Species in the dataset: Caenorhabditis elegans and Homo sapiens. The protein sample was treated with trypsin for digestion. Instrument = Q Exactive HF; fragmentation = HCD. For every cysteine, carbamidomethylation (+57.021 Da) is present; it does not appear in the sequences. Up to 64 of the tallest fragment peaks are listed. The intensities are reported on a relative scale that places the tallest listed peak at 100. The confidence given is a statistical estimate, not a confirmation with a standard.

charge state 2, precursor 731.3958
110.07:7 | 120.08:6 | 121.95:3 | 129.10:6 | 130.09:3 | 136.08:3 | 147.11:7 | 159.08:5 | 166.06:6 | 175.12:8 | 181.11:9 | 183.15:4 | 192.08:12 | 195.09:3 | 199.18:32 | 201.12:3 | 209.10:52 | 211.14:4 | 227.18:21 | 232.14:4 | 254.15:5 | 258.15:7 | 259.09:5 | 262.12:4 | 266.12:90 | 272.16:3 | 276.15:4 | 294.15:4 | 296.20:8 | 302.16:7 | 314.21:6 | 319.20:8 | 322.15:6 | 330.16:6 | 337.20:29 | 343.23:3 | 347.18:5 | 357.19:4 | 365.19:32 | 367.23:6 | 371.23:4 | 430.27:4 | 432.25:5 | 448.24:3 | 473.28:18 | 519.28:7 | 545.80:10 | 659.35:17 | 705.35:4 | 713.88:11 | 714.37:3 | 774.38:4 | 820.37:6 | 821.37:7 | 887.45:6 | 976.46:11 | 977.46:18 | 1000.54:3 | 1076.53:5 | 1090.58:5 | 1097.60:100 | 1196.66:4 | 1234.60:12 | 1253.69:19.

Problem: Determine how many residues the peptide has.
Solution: 14 residues long.

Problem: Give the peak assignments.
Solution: y1 +R = 175.12, y4 +QVA = 473.28, y6 +AD = 659.35, y7 +D = 774.38, y8 +I = 887.45, y9 +I = 1000.54, y10 +P = 1097.60, y11 +V = 1196.66, y12 +G = 1253.69, b2 +AH = 209.10, b3 +G = 266.12, b4 +V = 365.19, b4-H2O = 347.18, a2 = 181.11, a4 = 337.20, PI-CO internal = 183.15, HG internal = 195.09, II-CO internal = 199.18, PI internal = 211.14, II internal = 227.18, GVP internal = 254.15, HGV internal = 294.15, GVPI internal = 367.23, imm. H = 110.07

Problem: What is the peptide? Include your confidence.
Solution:
1. AHGVPIIDADQVAR 99%

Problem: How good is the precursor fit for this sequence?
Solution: That is an error of +2.4 ppm, since the calculated m/z is 731.3941.

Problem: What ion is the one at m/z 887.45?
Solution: For m/z 887.45, the assignment is y8: the last 8 residues (IDADQVAR), charge 1+.